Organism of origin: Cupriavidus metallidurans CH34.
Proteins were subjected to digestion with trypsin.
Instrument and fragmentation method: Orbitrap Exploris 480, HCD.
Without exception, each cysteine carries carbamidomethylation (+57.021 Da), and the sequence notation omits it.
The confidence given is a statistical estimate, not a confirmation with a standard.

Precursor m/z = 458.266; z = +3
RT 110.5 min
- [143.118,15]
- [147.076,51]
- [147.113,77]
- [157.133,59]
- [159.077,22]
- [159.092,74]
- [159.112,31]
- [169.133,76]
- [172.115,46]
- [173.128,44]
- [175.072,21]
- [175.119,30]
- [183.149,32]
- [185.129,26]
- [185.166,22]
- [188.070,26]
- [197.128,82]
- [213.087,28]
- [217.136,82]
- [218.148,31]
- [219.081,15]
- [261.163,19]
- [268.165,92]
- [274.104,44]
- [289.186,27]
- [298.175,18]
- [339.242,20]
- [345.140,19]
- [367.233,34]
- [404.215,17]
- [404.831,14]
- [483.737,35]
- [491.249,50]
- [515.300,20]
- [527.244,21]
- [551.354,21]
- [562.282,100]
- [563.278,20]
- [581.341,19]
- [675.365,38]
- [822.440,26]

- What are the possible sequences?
  IAPVAVFLASDAAK
Probability: 99%

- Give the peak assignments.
  147.113 (y1); 157.133 (a2); 185.129 (b2); 218.148 (y2); 268.165 (int(APV)); 274.104 (int(ASD)); 289.186 (y3); 345.140 (int(ASDA)); 367.233 (int(PVAV)); 404.215 (y4); 491.249 (y5); 551.354 (b6); 562.282 (y6); 675.365 (y7); 822.440 (y8)

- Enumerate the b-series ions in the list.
  b2 and b6.

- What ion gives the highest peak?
  mz=562.282; ion=y6; description=the last 6 residues (ASDAAK), charge 1+

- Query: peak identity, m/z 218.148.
  The m/z 218.148 peak is y2, meaning the last 2 residues (AK), charge 1+.